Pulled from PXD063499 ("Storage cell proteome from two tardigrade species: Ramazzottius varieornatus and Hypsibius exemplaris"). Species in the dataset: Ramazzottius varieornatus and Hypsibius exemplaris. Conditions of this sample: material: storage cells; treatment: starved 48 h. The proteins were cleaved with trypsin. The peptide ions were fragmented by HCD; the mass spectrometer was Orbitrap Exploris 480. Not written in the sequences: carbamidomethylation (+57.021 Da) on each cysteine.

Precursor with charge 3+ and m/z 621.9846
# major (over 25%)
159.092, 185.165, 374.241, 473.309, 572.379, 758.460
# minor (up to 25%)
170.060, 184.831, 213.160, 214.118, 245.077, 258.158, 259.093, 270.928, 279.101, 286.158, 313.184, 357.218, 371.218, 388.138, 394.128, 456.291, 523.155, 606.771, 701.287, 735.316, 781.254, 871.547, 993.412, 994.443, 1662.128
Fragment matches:
  374.24 y3+ +NLK
  473.31 y4+ +V
  572.38 y5+ +V
  758.46 y6+ +W
  871.55 y7+ +I
  213.16 b2+ +VI
  735.32 b6+
  993.41 b8+ +EE
  357.22 y3-NH3+
  456.29 y4-NH3+
  371.22 y6-NH3++
  185.17 a2+
  214.12 int(VN)
  245.08 int(DE)
  259.09 int(EE)
  286.16 int(WV)
  388.14 int(EEE)
  394.13 int(YDD)
  159.09 imm(W)
Best hit: VIYDDEEEIWVVNLK (firm)
Calculated mass: 1862.9302 Da; Bond coverage: 7 of 14; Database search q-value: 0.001; Protein's organism: Ramazzottius varieornatus; Order taken from the database: V1-I2, Y3-E6, N13-K15